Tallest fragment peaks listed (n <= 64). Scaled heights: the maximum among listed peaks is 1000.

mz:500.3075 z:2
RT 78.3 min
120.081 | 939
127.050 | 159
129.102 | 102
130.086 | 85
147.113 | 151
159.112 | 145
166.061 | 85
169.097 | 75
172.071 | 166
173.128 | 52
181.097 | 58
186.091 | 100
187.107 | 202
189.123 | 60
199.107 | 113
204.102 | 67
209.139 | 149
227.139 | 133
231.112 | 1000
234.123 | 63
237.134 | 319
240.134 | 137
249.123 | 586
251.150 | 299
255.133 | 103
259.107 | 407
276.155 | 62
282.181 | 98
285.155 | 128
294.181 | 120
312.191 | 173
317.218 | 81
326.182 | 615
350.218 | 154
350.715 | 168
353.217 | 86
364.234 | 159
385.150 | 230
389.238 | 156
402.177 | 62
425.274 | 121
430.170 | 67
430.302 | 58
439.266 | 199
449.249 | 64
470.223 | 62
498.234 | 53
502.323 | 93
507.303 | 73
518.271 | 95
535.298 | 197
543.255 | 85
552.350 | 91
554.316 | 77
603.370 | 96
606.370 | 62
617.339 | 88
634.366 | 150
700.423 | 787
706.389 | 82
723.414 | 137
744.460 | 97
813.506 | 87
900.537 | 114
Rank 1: VSIPTILEK [0.99]
Modifications: none; Molecular formula: C46H82N10O14; Error: -0.7 ppm; Share of listed intensity explained: 26%; Cleavages seen: 8 of 8; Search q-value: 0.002; Protein match: Uncharacterized protein (AXG93_773s1860, A0A176WCI0); Position in protein: 71-79; Neutral mass: 998.600 Da; Peptide ends: one end was not made by the enzyme
Assignments:
147.113 y1
276.155 y2
389.238 y3
502.323 y4
603.370 y5
700.423 y6
350.715 y6^2+
813.506 y7
900.537 y8
187.107 b2
129.102 y1-H2O
130.086 y1-NH3
169.097 b2-H2O
282.181 b3-H2O
159.112 a2
294.181 IPT-H2O internal
312.191 IPT internal
425.274 IPTI internal
554.316 PTILE internal

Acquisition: Sample source (organism): Marchantia polymorpha. The protease here was trypsin. Precursors were fragmented using HCD; instrument: Orbitrap Exploris 480.